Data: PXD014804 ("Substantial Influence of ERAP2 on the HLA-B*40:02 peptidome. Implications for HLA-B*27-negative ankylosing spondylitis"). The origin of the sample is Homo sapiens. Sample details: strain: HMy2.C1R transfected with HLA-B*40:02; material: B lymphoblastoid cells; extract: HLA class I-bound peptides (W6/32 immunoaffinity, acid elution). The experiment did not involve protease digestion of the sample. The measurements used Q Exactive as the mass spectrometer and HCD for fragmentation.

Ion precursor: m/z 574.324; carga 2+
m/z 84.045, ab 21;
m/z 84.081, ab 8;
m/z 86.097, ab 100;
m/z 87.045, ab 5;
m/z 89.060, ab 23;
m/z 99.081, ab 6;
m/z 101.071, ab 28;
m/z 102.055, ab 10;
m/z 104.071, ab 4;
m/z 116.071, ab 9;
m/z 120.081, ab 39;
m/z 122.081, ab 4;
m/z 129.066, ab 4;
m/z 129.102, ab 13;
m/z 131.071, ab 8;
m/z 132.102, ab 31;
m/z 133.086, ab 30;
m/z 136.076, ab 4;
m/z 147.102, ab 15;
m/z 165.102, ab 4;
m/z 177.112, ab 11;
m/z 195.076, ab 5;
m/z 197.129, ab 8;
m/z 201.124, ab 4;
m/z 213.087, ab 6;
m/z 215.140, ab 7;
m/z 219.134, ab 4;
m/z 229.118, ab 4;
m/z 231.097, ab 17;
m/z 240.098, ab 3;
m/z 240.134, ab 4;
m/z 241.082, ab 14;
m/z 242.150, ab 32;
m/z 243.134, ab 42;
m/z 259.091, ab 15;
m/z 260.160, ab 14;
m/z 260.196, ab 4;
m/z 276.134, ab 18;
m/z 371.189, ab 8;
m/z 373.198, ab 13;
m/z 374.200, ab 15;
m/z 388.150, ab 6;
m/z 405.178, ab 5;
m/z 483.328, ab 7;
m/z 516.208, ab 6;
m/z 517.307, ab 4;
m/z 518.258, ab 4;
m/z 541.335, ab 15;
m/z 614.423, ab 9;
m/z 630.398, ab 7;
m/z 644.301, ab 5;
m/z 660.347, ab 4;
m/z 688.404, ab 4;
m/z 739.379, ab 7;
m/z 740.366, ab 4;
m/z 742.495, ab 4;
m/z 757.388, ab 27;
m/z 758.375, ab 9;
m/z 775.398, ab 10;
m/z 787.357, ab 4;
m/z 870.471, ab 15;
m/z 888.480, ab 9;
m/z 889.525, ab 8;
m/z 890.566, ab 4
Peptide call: EEFQKLIQL
Estimated confidence: almost certain
Other candidates: none found
Modifications: none; Molecular formula: C53H86N12O16; Cleavages seen: 5 of 8; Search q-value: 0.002; Precursor neutral mass: 1146.633 Da; Stretches of unproven order: F3-Q4, K5-L6
Labelled peaks: 132.102 y1, 260.160 y2, 614.423 y5, 259.091 b2, 775.398 b6, 888.480 b7, 242.150 y2-H2O, 243.134 y2-NH3, 241.082 b2-H2O, 388.150 b3-H2O, 516.208 b4-H2O, 644.301 b5-H2O, 757.388 b6-H2O, 758.375 b6-NH3, 870.471 b7-H2O, 102.055 a1, 231.097 a2, 276.134 internal-FQ, 405.178 internal-EFQ, 483.328 internal-QKLI, 84.045 imm. E-H2O, 84.081 imm. K-NH3, 86.097 imm. L/I, 101.071 imm. Q, 120.081 imm. F